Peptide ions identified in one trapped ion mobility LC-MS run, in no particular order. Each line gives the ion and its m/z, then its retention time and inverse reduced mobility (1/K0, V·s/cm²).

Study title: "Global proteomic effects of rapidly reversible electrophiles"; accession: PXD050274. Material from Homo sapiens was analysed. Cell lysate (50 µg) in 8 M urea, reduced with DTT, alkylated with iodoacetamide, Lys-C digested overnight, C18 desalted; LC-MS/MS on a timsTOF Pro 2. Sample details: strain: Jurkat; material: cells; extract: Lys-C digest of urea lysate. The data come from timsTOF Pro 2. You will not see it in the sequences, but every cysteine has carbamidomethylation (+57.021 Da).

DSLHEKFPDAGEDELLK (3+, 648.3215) RT 30.2 min; 1/K0 = 0.903
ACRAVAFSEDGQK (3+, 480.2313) RT 18.6 min; 1/K0 = 0.783
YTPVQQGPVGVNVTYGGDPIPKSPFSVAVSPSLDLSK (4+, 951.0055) RT 43.1 min; 1/K0 = 1.158
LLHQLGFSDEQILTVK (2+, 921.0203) RT 36.5 min; 1/K0 = 1.146
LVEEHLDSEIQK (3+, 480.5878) RT 23.2 min; 1/K0 = 0.820
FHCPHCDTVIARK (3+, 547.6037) RT 17.1 min; 1/K0 = 0.816
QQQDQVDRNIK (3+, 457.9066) RT 14.4 min; 1/K0 = 0.747
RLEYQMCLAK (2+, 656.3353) RT 25.8 min; 1/K0 = 0.971
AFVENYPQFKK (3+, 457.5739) RT 26.4 min; 1/K0 = 0.715
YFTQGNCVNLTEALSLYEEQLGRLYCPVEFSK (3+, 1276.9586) RT 53.2 min; 1/K0 = 1.250
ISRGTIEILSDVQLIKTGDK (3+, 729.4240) RT 36.8 min; 1/K0 = 0.989
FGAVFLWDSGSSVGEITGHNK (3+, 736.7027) RT 41.0 min; 1/K0 = 0.973
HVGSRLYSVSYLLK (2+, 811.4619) RT 30.5 min; 1/K0 = 1.121
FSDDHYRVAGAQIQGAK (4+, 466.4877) RT 22.0 min; 1/K0 = 0.812
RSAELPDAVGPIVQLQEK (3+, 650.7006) RT 34.2 min; 1/K0 = 0.918
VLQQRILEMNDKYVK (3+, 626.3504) RT 27.1 min; 1/K0 = 0.906
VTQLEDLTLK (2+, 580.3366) RT 31.8 min; 1/K0 = 0.901
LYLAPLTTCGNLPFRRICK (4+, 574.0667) RT 36.4 min; 1/K0 = 0.859
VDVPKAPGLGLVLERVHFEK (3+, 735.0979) RT 38.2 min; 1/K0 = 1.050
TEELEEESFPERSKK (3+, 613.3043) RT 20.7 min; 1/K0 = 0.842
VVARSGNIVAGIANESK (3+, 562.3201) RT 25.4 min; 1/K0 = 0.892
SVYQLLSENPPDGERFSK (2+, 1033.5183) RT 33.3 min; 1/K0 = 1.214
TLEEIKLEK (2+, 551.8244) RT 24.6 min; 1/K0 = 0.892
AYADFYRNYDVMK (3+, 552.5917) RT 31.8 min; 1/K0 = 0.852
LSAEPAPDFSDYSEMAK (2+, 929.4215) RT 33.9 min; 1/K0 = 1.105
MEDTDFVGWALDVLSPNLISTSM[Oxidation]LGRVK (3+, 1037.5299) RT 56.2 min; 1/K0 = 1.120
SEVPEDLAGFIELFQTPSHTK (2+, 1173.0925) RT 49.8 min; 1/K0 = 1.265
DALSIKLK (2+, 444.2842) RT 26.3 min; 1/K0 = 0.822
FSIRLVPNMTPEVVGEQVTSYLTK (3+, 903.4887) RT 47.6 min; 1/K0 = 1.116
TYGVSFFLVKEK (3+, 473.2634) RT 36.3 min; 1/K0 = 0.791
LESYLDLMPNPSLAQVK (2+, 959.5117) RT 43.5 min; 1/K0 = 1.151
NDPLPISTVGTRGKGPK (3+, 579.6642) RT 23.1 min; 1/K0 = 0.849
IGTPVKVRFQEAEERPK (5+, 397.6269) RT 22.5 min; 1/K0 = 0.756
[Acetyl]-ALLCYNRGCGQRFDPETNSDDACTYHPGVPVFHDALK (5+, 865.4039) RT 36.3 min; 1/K0 = 1.003
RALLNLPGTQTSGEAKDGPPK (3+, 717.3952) RT 25.9 min; 1/K0 = 0.971
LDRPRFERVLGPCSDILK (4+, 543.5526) RT 30.6 min; 1/K0 = 0.852
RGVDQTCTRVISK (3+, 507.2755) RT 15.8 min; 1/K0 = 0.785
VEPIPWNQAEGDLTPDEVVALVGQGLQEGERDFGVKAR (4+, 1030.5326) RT 54.2 min; 1/K0 = 1.154
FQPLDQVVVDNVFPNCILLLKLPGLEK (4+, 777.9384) RT 54.1 min; 1/K0 = 1.007
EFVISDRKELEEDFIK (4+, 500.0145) RT 33.9 min; 1/K0 = 0.833
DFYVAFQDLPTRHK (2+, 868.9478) RT 34.1 min; 1/K0 = 1.122
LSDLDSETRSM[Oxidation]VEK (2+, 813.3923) RT 20.3 min; 1/K0 = 1.040
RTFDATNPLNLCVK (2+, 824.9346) RT 32.5 min; 1/K0 = 1.074
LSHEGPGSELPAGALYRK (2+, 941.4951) RT 25.0 min; 1/K0 = 1.126
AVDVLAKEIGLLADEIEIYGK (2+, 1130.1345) RT 55.1 min; 1/K0 = 1.267
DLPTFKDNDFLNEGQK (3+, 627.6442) RT 34.8 min; 1/K0 = 0.838
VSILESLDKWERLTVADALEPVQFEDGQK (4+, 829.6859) RT 51.5 min; 1/K0 = 0.912
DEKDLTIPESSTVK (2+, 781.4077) RT 25.3 min; 1/K0 = 1.026
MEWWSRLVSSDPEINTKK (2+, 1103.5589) RT 36.8 min; 1/K0 = 1.236
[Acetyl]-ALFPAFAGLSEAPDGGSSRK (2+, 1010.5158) RT 46.8 min; 1/K0 = 1.252
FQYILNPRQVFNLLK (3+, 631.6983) RT 47.1 min; 1/K0 = 0.887
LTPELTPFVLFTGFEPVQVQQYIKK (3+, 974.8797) RT 53.3 min; 1/K0 = 1.092
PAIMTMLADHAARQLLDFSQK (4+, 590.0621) RT 45.6 min; 1/K0 = 0.846
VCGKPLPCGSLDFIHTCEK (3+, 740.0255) RT 30.1 min; 1/K0 = 1.035
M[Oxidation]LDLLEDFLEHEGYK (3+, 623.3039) RT 47.1 min; 1/K0 = 0.854
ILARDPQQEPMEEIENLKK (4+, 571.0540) RT 29.9 min; 1/K0 = 0.835
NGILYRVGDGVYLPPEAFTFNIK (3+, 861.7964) RT 45.7 min; 1/K0 = 0.969
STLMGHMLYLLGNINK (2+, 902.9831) RT 45.8 min; 1/K0 = 1.146
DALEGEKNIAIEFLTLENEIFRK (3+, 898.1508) RT 54.8 min; 1/K0 = 1.101
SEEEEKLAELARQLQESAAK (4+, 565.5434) RT 38.1 min; 1/K0 = 0.770
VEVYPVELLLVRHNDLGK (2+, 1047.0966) RT 40.5 min; 1/K0 = 1.243
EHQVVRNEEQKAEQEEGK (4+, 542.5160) RT 14.3 min; 1/K0 = 0.799
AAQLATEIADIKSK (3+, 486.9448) RT 28.8 min; 1/K0 = 0.784
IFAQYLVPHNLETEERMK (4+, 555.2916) RT 33.7 min; 1/K0 = 0.817
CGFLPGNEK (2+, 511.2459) RT 25.6 min; 1/K0 = 0.835
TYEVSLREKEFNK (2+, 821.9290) RT 22.8 min; 1/K0 = 1.068